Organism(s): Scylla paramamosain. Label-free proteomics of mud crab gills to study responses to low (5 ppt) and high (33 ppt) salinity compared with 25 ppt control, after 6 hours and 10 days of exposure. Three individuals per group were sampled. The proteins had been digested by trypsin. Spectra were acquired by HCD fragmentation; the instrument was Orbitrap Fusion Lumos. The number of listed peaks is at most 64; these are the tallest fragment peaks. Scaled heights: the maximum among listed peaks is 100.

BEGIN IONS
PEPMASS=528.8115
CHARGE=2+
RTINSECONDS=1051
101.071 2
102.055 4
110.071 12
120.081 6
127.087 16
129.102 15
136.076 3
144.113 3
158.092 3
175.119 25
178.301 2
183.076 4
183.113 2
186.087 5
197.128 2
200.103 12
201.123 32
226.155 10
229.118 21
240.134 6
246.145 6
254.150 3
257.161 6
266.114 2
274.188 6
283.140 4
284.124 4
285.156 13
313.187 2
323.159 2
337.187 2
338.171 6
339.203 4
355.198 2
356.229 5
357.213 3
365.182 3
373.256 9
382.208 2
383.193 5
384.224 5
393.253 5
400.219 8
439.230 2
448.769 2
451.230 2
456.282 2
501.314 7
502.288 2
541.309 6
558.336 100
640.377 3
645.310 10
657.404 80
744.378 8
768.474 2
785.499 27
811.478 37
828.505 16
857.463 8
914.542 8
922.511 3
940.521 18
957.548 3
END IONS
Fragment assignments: y1 +R at 175.119, y2 +V at 274.188, y3 +V at 373.256, y4 +Q at 501.314, y5 +G at 558.336, y6 +V at 657.404, y7 +K[Carbamyl] at 828.505, y8 +E at 957.548, b2 +VE at 229.118, b3 +K[Carbamyl] at 400.219, y1-NH3 at 158.092, y2-NH3 at 257.161, y3-NH3 at 356.229, y5-NH3 at 541.309, y6-NH3 at 640.377, y7-NH3 at 811.478, y8-NH3 at 940.521, b3-H2O at 382.208, b3-NH3 at 383.193, a2 at 201.123, internal GQ at 186.087, internal VGQ at 285.156, internal VGQV at 384.224, Imm-Q at 101.071, Imm-E at 102.055
Best candidate: VEK[Carbamyl]VGQVVR 75%; else [Carbamyl]-VEKVGQVVR 15%
The peaks do not settle the modification site.
Protein's organism: Scylla paramamosain
Precursor neutral mass: 1055.608 Da